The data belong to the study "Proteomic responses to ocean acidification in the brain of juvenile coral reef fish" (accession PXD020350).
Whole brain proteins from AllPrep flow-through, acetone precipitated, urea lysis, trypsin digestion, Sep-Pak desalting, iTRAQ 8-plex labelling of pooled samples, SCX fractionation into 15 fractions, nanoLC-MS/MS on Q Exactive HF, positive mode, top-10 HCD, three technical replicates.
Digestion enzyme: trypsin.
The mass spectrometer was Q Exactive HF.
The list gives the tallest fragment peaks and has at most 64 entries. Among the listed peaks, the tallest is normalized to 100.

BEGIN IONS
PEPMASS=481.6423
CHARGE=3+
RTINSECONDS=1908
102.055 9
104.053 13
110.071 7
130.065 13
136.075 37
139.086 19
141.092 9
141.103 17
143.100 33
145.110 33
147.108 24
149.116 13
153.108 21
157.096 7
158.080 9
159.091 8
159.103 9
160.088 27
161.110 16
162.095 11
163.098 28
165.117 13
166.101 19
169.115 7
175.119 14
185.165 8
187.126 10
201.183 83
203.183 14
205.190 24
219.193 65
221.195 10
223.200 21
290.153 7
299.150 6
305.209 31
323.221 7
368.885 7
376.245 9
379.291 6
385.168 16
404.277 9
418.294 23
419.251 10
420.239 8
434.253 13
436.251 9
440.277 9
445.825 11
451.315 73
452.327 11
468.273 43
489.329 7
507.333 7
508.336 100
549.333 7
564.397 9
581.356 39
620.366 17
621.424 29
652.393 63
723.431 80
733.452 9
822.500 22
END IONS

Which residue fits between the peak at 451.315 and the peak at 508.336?
A residue mass of 57.021, that of glycine (G), matches the observed gap of 57.021.

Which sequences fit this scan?
[iTRAQ8plex]-YLAAVLGK[iTRAQ8plex]
Posterior probability: 99%

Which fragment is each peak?
451.315 [y1] | 508.336 [y2] | 621.424 [y3] | 468.273 [b1] | 581.356 [b2] | 652.393 [b3] | 723.431 [b4] | 822.500 [b5] | 440.277 [a1] | 136.075 [imm Y] | 305.209 [tag ion]

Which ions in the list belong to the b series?
b1, b2, b3, b4 and b5.